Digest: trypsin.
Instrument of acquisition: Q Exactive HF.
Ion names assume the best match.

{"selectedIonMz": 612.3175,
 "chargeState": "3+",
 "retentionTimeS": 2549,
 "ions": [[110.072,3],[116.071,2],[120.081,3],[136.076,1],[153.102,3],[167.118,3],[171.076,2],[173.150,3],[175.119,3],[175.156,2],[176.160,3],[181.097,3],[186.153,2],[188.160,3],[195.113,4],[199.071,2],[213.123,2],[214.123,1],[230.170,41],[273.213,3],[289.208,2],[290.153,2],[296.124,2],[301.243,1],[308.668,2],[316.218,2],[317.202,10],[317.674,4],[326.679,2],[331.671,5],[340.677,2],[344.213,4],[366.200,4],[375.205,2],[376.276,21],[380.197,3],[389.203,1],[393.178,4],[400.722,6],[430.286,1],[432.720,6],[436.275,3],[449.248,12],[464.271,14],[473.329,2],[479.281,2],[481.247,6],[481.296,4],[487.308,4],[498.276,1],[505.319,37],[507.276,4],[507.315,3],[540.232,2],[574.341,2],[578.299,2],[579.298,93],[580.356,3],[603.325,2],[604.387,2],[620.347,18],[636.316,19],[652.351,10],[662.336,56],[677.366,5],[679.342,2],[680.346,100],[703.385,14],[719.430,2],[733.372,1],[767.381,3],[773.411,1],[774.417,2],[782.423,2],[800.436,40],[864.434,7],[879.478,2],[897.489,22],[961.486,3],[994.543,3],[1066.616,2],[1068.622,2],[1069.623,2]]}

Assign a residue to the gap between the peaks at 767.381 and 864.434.
The gap is 97.053, which matches proline (P), residue mass 97.053.

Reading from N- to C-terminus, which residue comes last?
The residue is lysine (K).

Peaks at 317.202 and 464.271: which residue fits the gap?
The gap equals 147.069 and corresponds to phenylalanine (F), which has a residue mass of 147.068.

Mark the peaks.
Imm-F = 120.081; int(PP-CO) = 167.118; int(PP) = 195.113; intact tag = 230.170; a1 = 289.208; b1 = 317.202; y1 = 376.276; y5-CH4SO 2+ = 400.722; y5 2+ = 432.720; a2 = 436.275; y6-CH4SO 2+ = 449.248; b2 = 464.271; y6 2+ = 481.247; y2-H2O = 487.308; y2 = 505.319; y8 2+ = 578.299; b3 = 579.298; y3-NH3 = 603.325; y3 = 620.347; a4 = 652.351; b4-H2O = 662.336; b4 = 680.346; y4-CH4SO = 703.385; y4 = 767.381; y5-CH4SO = 800.436; y5 = 864.434; y6-CH4SO = 897.489; y6 = 961.486; y7-CH4SO = 994.543

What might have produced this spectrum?
  (tmt)-SFDTPPPPM(ox)DEK(tmt), 0.99

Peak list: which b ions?
b1, b2, b3 and b4.

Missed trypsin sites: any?
Count: 0.